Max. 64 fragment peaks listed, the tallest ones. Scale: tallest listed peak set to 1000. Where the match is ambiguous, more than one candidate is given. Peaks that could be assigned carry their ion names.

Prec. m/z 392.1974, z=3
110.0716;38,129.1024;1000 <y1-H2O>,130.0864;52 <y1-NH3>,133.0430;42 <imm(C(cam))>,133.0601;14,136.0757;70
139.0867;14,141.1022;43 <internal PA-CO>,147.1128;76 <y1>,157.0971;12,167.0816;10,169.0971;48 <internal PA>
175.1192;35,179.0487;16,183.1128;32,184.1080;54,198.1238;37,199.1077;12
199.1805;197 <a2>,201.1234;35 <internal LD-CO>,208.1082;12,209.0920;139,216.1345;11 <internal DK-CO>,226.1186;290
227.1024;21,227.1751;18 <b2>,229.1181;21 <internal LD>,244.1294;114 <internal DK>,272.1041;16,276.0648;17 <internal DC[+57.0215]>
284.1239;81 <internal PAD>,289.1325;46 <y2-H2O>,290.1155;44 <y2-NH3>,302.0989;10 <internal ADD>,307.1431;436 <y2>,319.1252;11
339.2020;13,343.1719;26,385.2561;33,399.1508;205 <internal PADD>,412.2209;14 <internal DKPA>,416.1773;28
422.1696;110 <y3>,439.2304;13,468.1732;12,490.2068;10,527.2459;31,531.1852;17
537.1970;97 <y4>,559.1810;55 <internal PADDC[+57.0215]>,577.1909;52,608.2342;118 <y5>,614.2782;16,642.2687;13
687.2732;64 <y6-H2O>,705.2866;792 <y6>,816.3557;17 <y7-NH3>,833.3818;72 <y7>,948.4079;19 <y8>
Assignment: LLDKPADDC[+57.0215]K (confidence 99%)
Share of listed intensity explained: 78%
Bond coverage: 8 of 9
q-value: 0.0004
Protein match: Uncharacterized protein LOC118280646 isoform X1 (LOC118280646, A0A9R0DXE5)
Residues: 348-357
Protein's organism: Spodoptera frugiperda

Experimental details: Species listed for the study: Spodoptera frugiperda and Trichoplusia ni. Sample conditions: strain: Sf21; material: cells; extract: tryptic peptides, high pH reversed-phase prefractionated; method: MaxQuant Andromeda peak list, HCD FTMS. Protease for the digest: trypsin. Fragment peaks have been charge-reduced to 1+ wherever their charge could be determined.